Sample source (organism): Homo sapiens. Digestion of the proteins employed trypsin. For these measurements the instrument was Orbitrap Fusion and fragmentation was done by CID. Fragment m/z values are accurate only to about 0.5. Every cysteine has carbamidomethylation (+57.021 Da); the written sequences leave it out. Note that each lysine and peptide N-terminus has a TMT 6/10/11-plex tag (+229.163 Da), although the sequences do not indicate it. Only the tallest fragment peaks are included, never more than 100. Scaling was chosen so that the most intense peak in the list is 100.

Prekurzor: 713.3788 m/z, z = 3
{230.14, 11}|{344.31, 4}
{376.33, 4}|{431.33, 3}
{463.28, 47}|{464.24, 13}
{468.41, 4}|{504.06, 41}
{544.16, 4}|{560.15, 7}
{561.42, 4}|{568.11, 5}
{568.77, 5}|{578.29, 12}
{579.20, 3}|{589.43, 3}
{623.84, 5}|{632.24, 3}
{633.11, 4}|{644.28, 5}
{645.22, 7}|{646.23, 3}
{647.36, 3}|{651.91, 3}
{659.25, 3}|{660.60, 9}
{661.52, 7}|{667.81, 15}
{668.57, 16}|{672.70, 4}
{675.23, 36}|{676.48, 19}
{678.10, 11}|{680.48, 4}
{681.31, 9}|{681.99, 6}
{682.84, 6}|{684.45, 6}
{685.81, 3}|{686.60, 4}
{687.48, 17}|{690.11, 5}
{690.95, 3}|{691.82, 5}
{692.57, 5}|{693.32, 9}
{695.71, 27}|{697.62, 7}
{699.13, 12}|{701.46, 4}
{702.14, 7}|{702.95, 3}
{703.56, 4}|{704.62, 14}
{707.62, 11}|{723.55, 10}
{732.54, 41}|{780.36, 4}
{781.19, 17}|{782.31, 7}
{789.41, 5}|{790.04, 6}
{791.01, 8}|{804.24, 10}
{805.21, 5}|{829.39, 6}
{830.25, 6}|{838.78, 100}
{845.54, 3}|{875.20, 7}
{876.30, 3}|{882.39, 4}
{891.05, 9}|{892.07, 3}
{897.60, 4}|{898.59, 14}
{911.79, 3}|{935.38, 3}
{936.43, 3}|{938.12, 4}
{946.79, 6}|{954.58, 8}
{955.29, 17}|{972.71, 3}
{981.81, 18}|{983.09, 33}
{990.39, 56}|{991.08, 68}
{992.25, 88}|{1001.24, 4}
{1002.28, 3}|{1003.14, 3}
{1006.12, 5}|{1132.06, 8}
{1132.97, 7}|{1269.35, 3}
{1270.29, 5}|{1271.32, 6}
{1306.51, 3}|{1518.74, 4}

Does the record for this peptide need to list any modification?
Nope.

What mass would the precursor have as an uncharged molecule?
2137.115 Da [(m/z − 1.00728) × 3].

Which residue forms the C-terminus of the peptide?
Lysine (K).

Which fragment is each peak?
376.33 = y1 +K | 463.28 = y2 +S | 578.29 = y3 +D | 504.06 = y5++ +AK | 667.81 = y8++ +AQE | 732.54 = y9++ +E | 790.04 = y10++ +D | 344.31 = b1 +N | 431.33 = b2 +S | 675.23 = b4 +ED | 804.24 = b5 +E | 838.78 = b11++ | 723.55 = y9-H2O++ | 781.19 = b10++ or y10-H2O++ | 707.62 = precursor-H2O+++ | 464.24 = y2 isotope | 579.20 = y3 isotope | 805.21 = b5 isotope

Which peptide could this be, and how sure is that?
NSEDEAQEAKDSK, confident

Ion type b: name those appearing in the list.
b1, b2, b4, b5 and b11.

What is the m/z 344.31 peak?
Assignment for m/z 344.31: b1, i.e. the first residue (N), charge 1+.

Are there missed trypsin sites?
Missed cleavage count: 1; located after K10.